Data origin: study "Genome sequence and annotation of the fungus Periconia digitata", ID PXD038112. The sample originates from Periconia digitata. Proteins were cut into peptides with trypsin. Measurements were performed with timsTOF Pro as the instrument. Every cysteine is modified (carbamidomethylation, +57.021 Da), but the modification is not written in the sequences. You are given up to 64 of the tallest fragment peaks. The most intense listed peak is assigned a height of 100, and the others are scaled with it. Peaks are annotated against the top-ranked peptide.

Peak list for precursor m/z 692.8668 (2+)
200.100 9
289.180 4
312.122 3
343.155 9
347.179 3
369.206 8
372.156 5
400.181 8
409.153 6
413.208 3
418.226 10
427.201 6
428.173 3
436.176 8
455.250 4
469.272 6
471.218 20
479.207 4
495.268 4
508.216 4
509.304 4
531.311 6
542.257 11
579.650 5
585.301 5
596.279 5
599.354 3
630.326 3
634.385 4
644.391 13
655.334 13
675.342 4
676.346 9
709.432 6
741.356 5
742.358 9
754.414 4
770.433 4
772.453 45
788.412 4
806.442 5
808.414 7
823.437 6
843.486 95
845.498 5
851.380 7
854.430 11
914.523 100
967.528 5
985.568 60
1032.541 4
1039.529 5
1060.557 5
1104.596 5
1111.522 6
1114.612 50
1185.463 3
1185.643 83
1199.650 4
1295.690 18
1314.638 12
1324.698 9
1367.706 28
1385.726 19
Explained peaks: 418.226 = y4, 531.311 = y5, 644.391 = y6, 772.453 = y7, 843.486 = y8, 914.523 = y9, 985.568 = y10, 1114.612 = y11, 1185.643 = y12, 200.100 = b2, 400.181 = b4, 471.218 = b5, 542.257 = b6, 741.356 = b8, 854.430 = b9, 967.528 = b10, 1295.690 = y13-H2O, 596.279 = b7-NH3
Possible sequences:
- AQAEAAAQLLEAAK (99%)
Error: -12.1 ppm
Matched intensity: 66%
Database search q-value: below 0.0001
Protein match: Ubiquitin-like domain-containing protein (PDIGIT_LOCUS15010, A0A9W4XV35)
Position in protein: 596-609
Organism: Periconia digitata
Stretches of unproven order: A1-Q2, E11-K14